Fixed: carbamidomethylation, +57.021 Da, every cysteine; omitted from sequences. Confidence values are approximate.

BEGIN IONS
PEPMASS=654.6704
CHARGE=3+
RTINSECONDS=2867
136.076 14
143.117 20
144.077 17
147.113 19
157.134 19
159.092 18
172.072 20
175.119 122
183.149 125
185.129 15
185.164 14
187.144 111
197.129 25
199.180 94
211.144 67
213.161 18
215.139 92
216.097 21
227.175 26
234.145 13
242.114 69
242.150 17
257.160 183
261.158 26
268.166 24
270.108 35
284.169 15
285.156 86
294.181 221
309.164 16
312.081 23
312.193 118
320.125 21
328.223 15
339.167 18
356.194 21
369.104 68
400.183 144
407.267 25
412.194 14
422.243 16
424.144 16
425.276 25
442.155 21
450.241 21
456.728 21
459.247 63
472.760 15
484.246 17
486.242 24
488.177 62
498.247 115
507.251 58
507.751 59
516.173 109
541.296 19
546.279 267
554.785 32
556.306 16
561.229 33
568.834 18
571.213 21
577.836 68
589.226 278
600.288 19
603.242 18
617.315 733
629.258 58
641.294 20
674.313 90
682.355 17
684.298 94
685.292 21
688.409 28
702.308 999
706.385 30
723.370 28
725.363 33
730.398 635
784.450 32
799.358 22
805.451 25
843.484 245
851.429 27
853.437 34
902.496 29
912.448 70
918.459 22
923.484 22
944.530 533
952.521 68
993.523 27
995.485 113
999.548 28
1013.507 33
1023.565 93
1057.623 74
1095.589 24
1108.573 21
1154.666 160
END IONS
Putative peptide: [Acetyl]-M[Oxidation]DADGFLPITLIASFHR
Estimated confidence: 90%
Close rivals: none in contention
Modified residues: acetylation on the N-terminus and oxidation on M1; Elemental formula: C89H136N22O26S; Theoretical neutral mass: 1960.9717 Da; Explained intensity: 42%; Protein: La-related protein 1 (LARP1, Q6PKG0); Taxon: Homo sapiens; Neutral mass: 1960.989 Da; Stretches of unproven order: M1-L7, F15-H16
Identified fragments:
175.119 y1
294.181 internal-PIT-H2O
309.164 y5++
312.193 internal-PIT
320.125 internal-DGF
328.223 internal-ITL
422.243 y7++
425.276 internal-LPIT
459.247 y3
546.279 y4
568.834 y10-H2O++
577.836 y10++
600.288 y5-NH3
617.315 y5
730.398 y6
843.484 y7
944.530 y8
1057.623 y9
1154.666 y10

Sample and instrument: The material is from Homo sapiens. Fragmentation technique: HCD.